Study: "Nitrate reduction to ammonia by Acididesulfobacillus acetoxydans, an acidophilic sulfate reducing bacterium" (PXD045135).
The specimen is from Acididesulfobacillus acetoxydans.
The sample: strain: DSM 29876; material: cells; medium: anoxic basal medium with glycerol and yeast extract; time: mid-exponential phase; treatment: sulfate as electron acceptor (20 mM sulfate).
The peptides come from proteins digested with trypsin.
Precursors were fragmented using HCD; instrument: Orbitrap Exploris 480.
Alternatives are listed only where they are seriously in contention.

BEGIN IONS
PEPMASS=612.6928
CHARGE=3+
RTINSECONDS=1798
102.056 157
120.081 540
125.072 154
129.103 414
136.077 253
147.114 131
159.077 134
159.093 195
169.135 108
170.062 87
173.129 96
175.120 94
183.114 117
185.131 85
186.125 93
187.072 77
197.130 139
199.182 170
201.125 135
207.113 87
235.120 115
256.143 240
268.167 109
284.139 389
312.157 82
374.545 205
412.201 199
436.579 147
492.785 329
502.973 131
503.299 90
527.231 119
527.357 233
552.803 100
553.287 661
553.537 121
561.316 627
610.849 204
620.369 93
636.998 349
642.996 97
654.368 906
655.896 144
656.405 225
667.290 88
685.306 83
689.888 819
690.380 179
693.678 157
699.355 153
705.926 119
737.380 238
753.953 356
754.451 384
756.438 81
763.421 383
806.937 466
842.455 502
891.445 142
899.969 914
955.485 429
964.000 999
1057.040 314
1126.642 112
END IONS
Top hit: LSEPVALDDAGKIPGLIK - fairly confident, 90%
Modifications: none | Molecular formula: C83H142N20O26 | Calculated mass: 1835.0404 Da | Mass error: +8.8 ppm | Backbone bonds with an ion: 7 of 17 | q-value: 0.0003 | Protein's organism: Acididesulfobacillus acetoxydans | Neutral mass: 1835.057 Da
Ions assigned: 102.056 E immonium, 129.103 y1-H2O, 147.114 y1, 173.129 a2, 183.114 b2-H2O, 201.125 b2, 312.157 b3-H2O, 502.973 y15+++, 527.357 y5, 620.369 y12++, 655.896 y13++, 753.953 y15++, 754.451 y15++ 13C, 1126.642 y11